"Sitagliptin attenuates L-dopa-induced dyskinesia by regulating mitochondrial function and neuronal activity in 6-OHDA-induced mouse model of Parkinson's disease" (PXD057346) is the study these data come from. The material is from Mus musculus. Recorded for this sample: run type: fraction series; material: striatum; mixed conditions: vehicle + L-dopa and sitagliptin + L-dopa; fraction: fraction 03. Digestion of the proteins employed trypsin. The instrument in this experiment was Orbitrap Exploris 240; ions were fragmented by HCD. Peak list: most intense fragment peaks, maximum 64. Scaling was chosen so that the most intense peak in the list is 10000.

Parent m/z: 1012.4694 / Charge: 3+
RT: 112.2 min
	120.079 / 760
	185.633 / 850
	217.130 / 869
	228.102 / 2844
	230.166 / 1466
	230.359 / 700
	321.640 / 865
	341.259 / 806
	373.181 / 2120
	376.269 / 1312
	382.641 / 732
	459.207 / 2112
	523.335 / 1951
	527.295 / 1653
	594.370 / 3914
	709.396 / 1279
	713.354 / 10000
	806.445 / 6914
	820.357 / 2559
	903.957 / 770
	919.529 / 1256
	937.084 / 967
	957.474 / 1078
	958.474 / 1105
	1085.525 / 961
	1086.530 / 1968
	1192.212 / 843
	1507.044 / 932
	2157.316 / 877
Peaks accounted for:
120.08	imm(F)
230.17	whole tag
373.18	PFQ internal
376.27	y1
523.34	y2
594.37	y3
709.40	y4
806.45	y5
919.53	y6
Ranking:
#1 [TMT6plex]-IC[Carbamidomethyl]DADPFQM[Oxidation]ENVQC[Carbamidomethyl]YLPDAFK[TMT6plex] | 90%
Theoretical neutral mass: 3034.4280 Da | Bonds covered: 6 of 20 | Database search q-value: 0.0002 | Protein match: Adhesion G protein-coupled receptor L1 (Adgrl1, Q80TR1) | Residues: 70-90 | Organism: Mus musculus | Observed mass: 3034.386 Da | Residues the ladder does not order: I1-Y15